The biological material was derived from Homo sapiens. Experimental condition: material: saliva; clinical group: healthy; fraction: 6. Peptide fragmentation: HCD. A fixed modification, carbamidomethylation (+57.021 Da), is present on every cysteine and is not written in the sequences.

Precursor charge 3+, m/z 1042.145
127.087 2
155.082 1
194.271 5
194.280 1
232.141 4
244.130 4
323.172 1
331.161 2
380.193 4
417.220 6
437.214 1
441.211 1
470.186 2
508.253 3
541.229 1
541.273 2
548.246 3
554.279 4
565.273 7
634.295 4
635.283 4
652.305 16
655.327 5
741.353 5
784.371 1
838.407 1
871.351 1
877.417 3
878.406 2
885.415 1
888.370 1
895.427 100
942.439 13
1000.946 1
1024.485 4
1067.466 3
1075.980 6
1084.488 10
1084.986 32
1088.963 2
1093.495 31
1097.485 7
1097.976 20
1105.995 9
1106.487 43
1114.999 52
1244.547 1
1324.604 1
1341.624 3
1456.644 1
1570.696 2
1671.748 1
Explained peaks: y2 = 232.141, y4 = 417.220, y5 = 554.279, y6 = 655.327, y7 = 784.371, y8 = 885.415, y9 = 942.439, y12 = 1341.624, y13 = 1456.644, y14 = 1570.696, y15 = 1671.748, y20++ = 1114.999, y12-NH3 = 1324.604, y20-H2O++ = 1105.995, y20-NH3++ = 1106.487
Putative peptide: HQTGRTSKQTQEATNDQN[+0.9840]RGTETHGQGR - 50% or HQTGRTSKQTQEATNDQ[+0.9840]NRGTETHGQGR - 35%